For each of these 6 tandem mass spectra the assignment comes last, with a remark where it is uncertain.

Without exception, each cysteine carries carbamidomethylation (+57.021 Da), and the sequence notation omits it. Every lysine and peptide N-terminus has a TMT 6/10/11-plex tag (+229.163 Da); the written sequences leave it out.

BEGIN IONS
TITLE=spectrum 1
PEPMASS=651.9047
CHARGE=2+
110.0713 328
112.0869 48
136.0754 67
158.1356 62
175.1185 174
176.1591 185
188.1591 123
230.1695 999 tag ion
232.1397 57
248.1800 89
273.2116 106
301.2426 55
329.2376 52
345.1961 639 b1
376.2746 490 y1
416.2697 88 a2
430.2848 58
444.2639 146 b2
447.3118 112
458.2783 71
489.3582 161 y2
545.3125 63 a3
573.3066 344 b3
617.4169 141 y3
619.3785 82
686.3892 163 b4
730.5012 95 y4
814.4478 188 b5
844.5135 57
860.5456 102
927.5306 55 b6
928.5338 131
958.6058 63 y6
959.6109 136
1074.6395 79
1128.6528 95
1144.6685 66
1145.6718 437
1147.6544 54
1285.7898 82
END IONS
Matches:
- DVEIQIK (0.90)

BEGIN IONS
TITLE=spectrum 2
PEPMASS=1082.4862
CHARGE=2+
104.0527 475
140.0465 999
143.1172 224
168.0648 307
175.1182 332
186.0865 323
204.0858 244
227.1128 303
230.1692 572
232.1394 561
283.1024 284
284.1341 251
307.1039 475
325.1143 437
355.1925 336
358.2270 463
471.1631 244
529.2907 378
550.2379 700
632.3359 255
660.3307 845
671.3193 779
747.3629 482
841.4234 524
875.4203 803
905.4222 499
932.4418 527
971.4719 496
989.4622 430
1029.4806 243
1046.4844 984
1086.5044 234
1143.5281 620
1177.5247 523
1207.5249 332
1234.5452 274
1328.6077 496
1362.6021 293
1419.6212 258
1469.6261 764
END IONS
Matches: no confident match

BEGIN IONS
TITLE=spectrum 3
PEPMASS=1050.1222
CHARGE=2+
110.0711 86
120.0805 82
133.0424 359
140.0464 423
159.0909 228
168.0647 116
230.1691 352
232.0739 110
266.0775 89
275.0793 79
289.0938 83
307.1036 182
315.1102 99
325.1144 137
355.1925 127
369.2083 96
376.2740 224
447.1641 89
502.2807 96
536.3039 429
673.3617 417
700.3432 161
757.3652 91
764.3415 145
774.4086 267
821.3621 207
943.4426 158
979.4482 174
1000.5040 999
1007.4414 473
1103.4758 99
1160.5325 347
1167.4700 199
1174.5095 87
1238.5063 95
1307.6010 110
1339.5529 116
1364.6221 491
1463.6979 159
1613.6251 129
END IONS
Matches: no confident match

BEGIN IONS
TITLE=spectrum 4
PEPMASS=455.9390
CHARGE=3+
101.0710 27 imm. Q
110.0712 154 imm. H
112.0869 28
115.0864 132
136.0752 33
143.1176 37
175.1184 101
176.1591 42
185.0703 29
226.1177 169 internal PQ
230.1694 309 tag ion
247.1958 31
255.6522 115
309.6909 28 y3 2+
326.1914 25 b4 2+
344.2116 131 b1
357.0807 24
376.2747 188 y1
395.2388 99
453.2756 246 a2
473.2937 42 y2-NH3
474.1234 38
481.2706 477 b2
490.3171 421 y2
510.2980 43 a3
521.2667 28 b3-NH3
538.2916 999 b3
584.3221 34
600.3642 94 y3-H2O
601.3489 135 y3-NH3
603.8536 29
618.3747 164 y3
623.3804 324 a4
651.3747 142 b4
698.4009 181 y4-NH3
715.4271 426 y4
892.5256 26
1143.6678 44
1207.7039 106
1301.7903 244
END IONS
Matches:
- NHGIPQNK (0.98)

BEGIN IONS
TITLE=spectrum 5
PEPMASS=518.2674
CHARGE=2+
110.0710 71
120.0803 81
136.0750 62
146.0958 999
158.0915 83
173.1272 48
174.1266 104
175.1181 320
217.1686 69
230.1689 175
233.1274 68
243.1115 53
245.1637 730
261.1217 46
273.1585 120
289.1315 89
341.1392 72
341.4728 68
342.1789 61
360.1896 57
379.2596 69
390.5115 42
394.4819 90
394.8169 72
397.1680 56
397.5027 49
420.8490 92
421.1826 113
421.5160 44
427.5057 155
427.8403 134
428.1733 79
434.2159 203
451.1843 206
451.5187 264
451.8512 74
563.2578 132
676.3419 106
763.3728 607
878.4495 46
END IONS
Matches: no confident match

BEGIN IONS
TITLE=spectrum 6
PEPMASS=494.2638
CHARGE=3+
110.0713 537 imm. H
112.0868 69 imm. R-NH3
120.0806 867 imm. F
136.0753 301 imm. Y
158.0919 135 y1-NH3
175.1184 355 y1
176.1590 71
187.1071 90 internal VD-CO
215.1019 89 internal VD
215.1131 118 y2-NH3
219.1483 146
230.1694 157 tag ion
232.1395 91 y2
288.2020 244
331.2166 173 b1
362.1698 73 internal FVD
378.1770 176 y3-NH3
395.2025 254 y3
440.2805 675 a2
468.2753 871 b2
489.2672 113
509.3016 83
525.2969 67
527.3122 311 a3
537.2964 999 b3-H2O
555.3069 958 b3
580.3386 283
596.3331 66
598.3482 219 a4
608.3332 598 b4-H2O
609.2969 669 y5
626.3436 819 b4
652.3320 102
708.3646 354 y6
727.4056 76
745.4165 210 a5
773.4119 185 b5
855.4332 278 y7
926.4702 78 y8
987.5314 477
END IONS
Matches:
- THSAFVDVYGR (0.99)

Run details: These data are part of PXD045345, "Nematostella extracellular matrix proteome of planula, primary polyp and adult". Sample from Nematostella vectensis. The study defines the extracellular matrix proteome (matrisome) of the sea anemone Nematostella vectensis and how it changes across life stages. Decellularized mesoglea from planula larvae (3 dpf), primary polyps (10 dpf) and adults was analysed in biological triplicates by TMT9plex quantitative proteomics with high pH fractionation. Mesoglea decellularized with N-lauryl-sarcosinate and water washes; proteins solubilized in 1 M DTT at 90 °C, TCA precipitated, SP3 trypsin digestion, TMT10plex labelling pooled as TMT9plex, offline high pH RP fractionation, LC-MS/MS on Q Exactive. The protease used was trypsin. Instrument used: Q Exactive.